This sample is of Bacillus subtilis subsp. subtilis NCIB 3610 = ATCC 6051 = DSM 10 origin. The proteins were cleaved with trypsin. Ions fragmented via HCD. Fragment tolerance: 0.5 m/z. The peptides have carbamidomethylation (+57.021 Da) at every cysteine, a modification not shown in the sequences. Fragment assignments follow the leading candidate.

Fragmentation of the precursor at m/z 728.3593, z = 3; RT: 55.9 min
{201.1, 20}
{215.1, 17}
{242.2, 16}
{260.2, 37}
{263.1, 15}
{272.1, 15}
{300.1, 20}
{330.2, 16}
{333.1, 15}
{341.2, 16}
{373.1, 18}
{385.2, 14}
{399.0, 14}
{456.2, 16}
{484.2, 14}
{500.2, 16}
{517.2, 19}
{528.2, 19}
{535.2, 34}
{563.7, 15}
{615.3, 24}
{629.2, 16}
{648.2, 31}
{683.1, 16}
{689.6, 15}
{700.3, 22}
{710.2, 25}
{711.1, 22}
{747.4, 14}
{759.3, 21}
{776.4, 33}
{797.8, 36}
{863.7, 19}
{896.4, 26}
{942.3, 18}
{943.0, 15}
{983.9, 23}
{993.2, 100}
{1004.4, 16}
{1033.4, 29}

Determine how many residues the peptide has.
Residue count: 19.

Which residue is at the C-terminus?
K, lysine.

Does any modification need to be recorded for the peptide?
Negative.

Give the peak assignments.
  993.2 y_17++
  260.2 y_2
  797.8 y_13++
  1033.4 y_8
  896.4 y_7
  983.9 y_17-H2O++
  300.1 b_3
  863.7 y_14++
  517.2 y_8++
  942.3 y_16++
  242.2 y_2-H2O
  683.1 y_11++
  272.1 a_3
  747.4 y_12++

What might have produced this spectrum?
  VVTGTMTESMIHDYMNLIK [confident, 99%]

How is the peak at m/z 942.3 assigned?
The annotation at m/z 942.3 is y_16++, which stands for the last 16 residues (GTMTESMIHDYMNLIK), charge 2+.